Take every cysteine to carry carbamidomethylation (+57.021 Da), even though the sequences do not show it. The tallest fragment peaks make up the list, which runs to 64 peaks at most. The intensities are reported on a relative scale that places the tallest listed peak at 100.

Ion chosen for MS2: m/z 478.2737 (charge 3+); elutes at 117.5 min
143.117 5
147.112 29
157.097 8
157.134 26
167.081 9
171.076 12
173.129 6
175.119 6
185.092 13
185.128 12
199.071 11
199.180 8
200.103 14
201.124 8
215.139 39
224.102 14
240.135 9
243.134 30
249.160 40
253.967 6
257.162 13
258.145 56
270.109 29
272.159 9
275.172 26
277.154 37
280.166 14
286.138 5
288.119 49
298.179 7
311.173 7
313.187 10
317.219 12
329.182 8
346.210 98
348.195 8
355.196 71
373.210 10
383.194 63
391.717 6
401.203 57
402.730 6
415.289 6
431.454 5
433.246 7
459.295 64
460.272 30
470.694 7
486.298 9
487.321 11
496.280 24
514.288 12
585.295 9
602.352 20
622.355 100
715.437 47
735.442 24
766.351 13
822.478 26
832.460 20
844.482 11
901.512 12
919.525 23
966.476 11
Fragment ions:
y1 +K: 147.11
y2 +Q: 275.17
y3 +A: 346.21
y4 +I: 459.30
y5 +Y: 622.36
y6 +L: 735.44
y7 +S: 822.48
y8 +P: 919.53
y8++: 460.27
b3 +ESA: 288.12
b4 +I: 401.20
b5 +I: 514.29
y2-H2O: 257.16
y2-NH3: 258.15
y3-NH3: 329.18
y7-H2O++: 402.73
y8-H2O: 901.51
b2-H2O: 199.07
b3-H2O: 270.11
b4-H2O: 383.19
b5-H2O: 496.28
a4: 373.21
internal PS-CO: 157.10
internal AI-CO: 157.13
internal PS-H2O: 167.08
internal SL-CO: 173.13
internal PS: 185.09
internal AI: 185.13
internal AQ: 200.10
internal SL: 201.12
internal LY-CO: 249.16
internal SAI: 272.16
internal LY: 277.15
internal IPS-H2O: 280.17
internal IPS: 298.18
internal IAQ: 313.19
internal YIA: 348.20
Sequences that fit:
1) ESAIIPSLYIAQK: secure, 99%
Molecular formula: C66H109N15O20 | Mass error: +1.4 ppm | Explained intensity: 71%

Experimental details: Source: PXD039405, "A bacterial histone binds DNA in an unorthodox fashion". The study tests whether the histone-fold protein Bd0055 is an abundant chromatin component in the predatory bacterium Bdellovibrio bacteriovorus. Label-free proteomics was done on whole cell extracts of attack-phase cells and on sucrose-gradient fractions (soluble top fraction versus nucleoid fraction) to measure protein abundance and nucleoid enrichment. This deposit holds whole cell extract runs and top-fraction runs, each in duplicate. Proteolytic enzyme: trypsin. Which fragmentation method? HCD.